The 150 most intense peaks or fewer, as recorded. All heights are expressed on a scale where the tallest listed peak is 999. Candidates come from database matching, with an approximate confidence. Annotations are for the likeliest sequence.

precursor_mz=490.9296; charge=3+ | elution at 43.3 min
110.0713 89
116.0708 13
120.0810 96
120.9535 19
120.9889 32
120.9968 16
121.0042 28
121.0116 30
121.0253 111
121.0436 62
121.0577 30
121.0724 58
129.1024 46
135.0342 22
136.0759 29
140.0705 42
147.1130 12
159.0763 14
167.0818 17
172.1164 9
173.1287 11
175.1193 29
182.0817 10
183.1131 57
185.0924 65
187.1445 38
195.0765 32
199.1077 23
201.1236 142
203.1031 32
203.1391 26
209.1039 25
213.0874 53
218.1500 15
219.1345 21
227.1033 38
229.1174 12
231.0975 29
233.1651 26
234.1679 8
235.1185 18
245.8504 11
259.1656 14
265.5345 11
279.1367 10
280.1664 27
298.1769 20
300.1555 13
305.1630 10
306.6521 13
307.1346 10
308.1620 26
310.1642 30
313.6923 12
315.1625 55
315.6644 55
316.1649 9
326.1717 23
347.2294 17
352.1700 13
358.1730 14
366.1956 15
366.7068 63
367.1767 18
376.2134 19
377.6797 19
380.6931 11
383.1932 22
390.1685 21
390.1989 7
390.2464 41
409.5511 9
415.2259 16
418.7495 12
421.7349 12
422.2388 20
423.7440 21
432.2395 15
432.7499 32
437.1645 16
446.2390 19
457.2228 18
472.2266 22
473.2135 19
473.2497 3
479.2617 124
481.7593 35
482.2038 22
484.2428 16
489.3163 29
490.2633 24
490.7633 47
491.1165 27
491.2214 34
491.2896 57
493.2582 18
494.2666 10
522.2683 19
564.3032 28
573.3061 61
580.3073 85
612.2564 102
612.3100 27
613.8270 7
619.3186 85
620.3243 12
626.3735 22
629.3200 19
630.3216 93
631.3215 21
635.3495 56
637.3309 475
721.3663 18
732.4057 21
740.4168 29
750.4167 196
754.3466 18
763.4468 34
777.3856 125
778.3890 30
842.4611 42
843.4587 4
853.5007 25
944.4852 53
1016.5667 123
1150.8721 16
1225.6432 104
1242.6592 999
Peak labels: 175.1193 = y1 +R | 390.2464 = y3 +SK | 489.3163 = y4 +V | 626.3735 = y5 +H | 313.6923 = y5++ | 740.4168 = y6 +N | 853.5007 = y7 +L | 1016.5667 = y8 +Y | 573.3061 = y9++ +E | 1242.6592 = y10 +P | 229.1174 = b2 +EV | 326.1717 = b3 +P | 564.3032 = y9-H2O++ | 1225.6432 = y10-NH3 | 308.1620 = b3-H2O | 201.1236 = a2 | 298.1769 = a3 | 390.1685 = int(PEY) | 110.0713 = Imm-H | 136.0759 = Imm-Y
Peptide matches:
1. EVPEYLNHVSKR, 0.99
Mods: none | Elemental formula: C65H103N19O20 | Precursor mass error: +2.9 ppm | Explained intensity: 32% | Bond coverage: 9 of 11 | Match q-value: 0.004 | Source protein: Cullin-4A (CUL4A, Q13619) | Organism: Homo sapiens | Residues whose order the peaks leave open: E1-V2, S10-K11

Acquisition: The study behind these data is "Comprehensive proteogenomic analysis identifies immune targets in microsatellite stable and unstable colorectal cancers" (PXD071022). The sample is from Homo sapiens. The sample: material: primary tumor tissue (colon); clinical group: colorectal adenocarcinoma; extract: HLA class I peptides (W6/32 immunoprecipitation). Digestion: none; peptides measured without protease treatment. Measured on Orbitrap Ascend.